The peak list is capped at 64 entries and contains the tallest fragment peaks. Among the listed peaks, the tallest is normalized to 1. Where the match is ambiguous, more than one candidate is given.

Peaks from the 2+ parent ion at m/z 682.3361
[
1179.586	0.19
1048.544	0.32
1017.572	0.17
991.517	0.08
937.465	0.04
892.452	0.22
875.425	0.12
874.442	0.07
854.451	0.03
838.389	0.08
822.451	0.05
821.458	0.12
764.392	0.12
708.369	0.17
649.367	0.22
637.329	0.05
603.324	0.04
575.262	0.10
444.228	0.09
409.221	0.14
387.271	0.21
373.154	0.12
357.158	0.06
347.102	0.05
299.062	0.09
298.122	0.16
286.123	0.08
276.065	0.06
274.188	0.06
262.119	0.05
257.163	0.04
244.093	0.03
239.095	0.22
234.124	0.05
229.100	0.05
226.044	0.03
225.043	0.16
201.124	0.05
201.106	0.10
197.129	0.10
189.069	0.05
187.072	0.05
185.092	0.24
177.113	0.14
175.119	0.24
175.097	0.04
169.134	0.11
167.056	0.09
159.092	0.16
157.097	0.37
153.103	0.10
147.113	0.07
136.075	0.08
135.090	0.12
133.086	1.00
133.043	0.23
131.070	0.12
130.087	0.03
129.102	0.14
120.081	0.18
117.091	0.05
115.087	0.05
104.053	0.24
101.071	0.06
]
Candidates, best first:
- SPMGVQDFDIVR: 0.99
PTMs: none | Chemical formula: C59H94N16O19S | Calculated mass: 1362.6602 Da | Source protein: Thromboxane-A synthase (TBXAS1, P24557) | Protein positions: 290-301 | Stretches of unproven order: S1-P2, F8-D9
Fragment ions: imm Q at 101.071; imm M at 104.053; imm F at 120.081; a2 at 157.097; y1 at 175.119; b2 at 185.092; y2-NH3 at 257.163; y2 at 274.188; internal PMG at 286.123; b3-H2O at 298.122; b4 at 373.154; y3 at 387.271; y5 at 649.367; y6 at 764.392; y7-H2O at 874.442; y7-NH3 at 875.425; y7 at 892.452; y8 at 991.517; y9 at 1048.544; y10 at 1179.586

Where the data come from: Material from Homo sapiens was analysed. Sample details: material: primary macrophages; treatment: influenza A virus infection (H3N2 Udorn); time: 6 h; extract: phosphopeptide enrichment (iron affinity); method: Q Exactive positive DDA top10 HCD, 110 min gradient. Peptides were fragmented with HCD.